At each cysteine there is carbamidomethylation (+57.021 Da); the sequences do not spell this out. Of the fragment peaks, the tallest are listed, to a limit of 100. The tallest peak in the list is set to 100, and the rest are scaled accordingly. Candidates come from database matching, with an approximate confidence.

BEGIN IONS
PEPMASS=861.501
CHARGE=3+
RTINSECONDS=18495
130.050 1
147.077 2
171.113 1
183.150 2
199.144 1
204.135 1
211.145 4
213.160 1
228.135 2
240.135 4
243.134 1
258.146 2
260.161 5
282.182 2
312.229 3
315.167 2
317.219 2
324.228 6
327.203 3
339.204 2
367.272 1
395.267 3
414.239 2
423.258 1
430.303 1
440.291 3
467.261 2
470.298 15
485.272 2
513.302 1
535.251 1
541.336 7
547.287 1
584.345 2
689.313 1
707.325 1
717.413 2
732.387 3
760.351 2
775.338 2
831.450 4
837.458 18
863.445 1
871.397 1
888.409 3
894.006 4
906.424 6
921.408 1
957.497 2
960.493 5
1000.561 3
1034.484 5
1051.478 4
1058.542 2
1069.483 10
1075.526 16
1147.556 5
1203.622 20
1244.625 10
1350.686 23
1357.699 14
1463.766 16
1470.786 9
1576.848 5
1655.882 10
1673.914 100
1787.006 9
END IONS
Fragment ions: {"y2 +GK": 204.135, "y3 +L": 317.219, "y4 +I": 430.303, "y7 +TGE": 717.413, "y8 +N": 831.450, "y9 +E": 960.493, "y10 +D": 1075.526, "y11 +K": 1203.622, "y12 +F": 1350.686, "y13 +L": 1463.766, "y13 2+": 732.387, "y14 +I": 1576.848, "y15 +P": 1673.914, "y15 2+": 837.458, "y16 +I": 1787.006, "y16 2+": 894.006, "b2 +VA": 171.113, "b3 +S": 258.146, "b5 +VQ": 485.272, "b6 +V": 584.345, "y5-H2O": 541.336, "y15-H2O": 1655.882, "b3-H2O": 240.135, "b4-H2O": 339.204, "b5-H2O": 467.261, "int. IP-CO": 183.150, "int. VV": 199.144, "int. IP": 211.145, "int. VI": 213.160, "int. VQ": 228.135, "int. EI": 243.134, "int. VVI": 312.229, "int. SVQ": 315.167, "int. IIP": 324.228, "int. VQV": 327.203}
Shortlist: {"VASVQVVIIPILFKDENTGEILGK": "99%"}
Share of listed intensity explained: 70%
Backbone bonds with an ion: 17 of 23
Precursor neutral mass: 2581.481 Da

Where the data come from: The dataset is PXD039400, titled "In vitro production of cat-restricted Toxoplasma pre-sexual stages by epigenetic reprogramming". Organisms in this study: Homo sapiens and Toxoplasma gondii RH. Protein cleavage by trypsin. Spectrometer: Q Exactive HF.